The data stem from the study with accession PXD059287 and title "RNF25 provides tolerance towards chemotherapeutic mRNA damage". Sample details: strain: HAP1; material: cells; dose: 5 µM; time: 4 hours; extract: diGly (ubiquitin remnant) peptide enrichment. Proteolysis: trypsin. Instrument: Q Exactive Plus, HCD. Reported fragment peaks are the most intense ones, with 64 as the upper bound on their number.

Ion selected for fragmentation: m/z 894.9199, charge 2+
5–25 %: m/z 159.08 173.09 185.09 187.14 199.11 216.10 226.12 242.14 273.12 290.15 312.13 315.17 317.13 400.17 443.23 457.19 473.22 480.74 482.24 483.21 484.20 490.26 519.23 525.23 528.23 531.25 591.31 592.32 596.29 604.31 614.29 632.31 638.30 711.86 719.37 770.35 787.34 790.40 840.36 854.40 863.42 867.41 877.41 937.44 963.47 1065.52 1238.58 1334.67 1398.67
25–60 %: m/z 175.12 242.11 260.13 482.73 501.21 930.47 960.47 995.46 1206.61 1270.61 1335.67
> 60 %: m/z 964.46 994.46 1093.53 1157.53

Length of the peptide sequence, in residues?
Peptide length = 17 residues.

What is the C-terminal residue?
It is arginine (R).

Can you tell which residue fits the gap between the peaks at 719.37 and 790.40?
Here the gap is 71.03, a match for alanine (A) with its residue mass of 71.04.

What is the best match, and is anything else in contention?
1) TTGMGAIYGM(ox)AQTTVDR (confidence 99%)

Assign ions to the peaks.
- y1+, 175.12
- b2-H2O+, 185.09
- b3-H2O+, 242.11
- b3+, 260.13
- y2-NH3+, 273.12
- y2+, 290.15
- GMGA internal, 317.13
- y4+, 490.26
- b6-H2O+, 501.21
- b6+, 519.23
- y5+, 591.31
- a7+, 604.31
- b7-H2O+, 614.29
- b7+, 632.31
- y6+, 719.37
- y7+, 790.40
- y9-CH4SO+, 930.47
- y8+, 937.44
- y9+, 994.46
- y10-CH4SO+, 1093.53
- y10+, 1157.53
- y11-CH4SO+, 1206.61
- y11+, 1270.61
- y13-CH4SO+, 1334.67
- y13-CH4SO+ isotope, 1335.67
- y13+, 1398.67

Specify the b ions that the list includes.
b3, b6 and b7.

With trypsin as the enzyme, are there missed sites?
Zero missed sites.